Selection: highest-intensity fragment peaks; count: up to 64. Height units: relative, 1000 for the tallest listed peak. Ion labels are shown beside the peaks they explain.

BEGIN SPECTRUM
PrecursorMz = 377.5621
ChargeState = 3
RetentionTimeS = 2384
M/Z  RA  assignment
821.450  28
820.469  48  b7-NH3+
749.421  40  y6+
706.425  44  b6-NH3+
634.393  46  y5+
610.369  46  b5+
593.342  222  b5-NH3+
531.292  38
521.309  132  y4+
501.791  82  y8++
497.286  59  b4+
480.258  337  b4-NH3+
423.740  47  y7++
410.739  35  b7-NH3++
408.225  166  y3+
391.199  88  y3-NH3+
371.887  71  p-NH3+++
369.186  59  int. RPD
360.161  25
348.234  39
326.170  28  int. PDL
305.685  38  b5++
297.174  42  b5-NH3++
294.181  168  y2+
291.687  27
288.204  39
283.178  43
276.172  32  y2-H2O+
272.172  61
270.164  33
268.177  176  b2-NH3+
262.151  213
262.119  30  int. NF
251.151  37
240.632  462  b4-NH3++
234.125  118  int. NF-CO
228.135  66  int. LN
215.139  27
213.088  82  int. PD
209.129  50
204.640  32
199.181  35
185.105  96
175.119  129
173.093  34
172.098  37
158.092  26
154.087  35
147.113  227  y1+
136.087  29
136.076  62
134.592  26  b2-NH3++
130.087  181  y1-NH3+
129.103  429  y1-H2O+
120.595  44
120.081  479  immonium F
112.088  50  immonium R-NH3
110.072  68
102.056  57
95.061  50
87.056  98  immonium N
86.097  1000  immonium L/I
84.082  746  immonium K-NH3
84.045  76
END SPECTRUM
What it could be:
  KRPDLLNFK (0.99)
Modified residues: none; Calculated mass: 1129.6608 Da; Precursor error: +3.3 ppm; Share of listed intensity explained: 80%; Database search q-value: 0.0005

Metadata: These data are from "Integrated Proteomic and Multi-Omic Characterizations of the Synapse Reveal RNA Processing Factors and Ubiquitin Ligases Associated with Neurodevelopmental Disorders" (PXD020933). The study covers Homo sapiens and Mus musculus. Recorded for this sample: material: cortex; genotype: wild type; treatment: immunoprecipitation with anti-CUL3; time: adult; extract: immunoprecipitate. Protease: trypsin. Note that the data were acquired on Q Exactive with HCD fragmentation.